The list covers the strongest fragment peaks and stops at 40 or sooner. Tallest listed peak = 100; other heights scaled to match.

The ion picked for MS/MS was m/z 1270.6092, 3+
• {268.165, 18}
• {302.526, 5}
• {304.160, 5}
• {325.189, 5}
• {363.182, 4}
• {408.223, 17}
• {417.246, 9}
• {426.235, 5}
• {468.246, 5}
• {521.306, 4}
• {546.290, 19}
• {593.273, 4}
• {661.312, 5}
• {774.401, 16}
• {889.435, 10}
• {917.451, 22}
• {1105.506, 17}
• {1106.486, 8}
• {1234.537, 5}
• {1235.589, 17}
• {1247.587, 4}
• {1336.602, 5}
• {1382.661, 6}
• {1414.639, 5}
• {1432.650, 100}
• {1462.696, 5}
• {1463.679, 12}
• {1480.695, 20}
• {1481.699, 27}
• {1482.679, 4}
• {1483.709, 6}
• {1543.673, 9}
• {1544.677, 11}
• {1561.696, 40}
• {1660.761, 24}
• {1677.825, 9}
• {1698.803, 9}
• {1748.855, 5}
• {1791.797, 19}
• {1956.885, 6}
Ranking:
#1 LIDYGFHAPTMSFPVAGTLMVEPTESEDLDEIER	probable
Mods: none
Elemental formula: C169H257N39O57S2
Calculated monoisotopic mass: 3808.7852 Da
Mass error: +5.4 ppm
Matched intensity: 76%
Cleavages seen: 15 of 33
Source protein: Glycine dehydrogenase (decarboxylating) (gcvP, A0AAJ5SK22)
Position in protein: 862-895
Neutral mass: 3808.806 Da
Order taken from the database: L1-H7, P9-F13, P14-L19, P23-T24, S26-E27, E33-R34
Labelled peaks: y12 1432.650; y13 1561.696; b13 iso1 1481.699; y14 1660.761; b8 917.451; b13 1480.695; y15 1791.797; y4 546.290; internal-PVA 268.165; y9 1105.506; y6 774.401; y13-NH3 1544.677; y7 889.435; y13-H2O 1543.673; y3 417.246; y5 661.312; y2 304.160; y10 1234.537; b13-H2O 1462.696; internal-PVAG 325.189; y12-H2O 1414.639; internal-PVAGT 426.235; y27 2+ 1482.679

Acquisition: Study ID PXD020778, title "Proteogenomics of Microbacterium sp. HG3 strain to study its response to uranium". The sample was taken from Microbacterium sp. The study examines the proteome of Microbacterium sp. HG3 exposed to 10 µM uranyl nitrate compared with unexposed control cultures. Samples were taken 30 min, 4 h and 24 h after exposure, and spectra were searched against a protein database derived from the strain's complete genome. Sample conditions: strain: HG3. enzyme=trypsin. Tandem mass spectra were obtained on Q Exactive HF.